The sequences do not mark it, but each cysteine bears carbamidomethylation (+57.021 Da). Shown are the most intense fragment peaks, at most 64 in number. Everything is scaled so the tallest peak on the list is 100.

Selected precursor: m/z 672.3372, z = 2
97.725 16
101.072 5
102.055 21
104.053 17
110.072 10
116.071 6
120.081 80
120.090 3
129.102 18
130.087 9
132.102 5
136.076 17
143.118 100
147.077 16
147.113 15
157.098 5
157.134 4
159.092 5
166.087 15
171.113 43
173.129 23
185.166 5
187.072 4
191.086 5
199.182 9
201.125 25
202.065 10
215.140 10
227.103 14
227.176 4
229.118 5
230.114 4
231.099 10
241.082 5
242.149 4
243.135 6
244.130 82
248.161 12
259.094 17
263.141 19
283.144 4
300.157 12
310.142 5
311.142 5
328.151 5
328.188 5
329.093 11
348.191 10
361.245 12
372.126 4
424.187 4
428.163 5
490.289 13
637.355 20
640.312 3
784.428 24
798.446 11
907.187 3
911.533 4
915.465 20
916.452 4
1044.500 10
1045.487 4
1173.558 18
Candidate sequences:
* GIEEMFFELTK [99%]
Formula: C62H94N12O19S | Calculated mass: 1342.6479 Da | Matched intensity: 55% | Backbone bonds with an ion: 9 of 10 | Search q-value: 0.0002 | Residues whose order the peaks leave open: G1-I2
Matched peaks:
Imm-E	102.055
Imm-M	104.053
Imm-F	120.081
y1-H2O	129.102
y1-NH3	130.087
a2	143.118
y1	147.113
b2	171.113
int. LT	215.140
int. EE-CO	231.099
int. EE-H2O	241.082
int. IE	243.135
y2	248.161
int. EE	259.094
b3	300.157
y3	361.245
int. FFE	424.187
y4	490.289
y5	637.355
y6	784.428
y7	915.465
y8	1044.500
y9	1173.558

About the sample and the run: The sample originates from Nematostella vectensis. Proteolysis: trypsin. For these measurements the instrument was Q Exactive and fragmentation was done by HCD.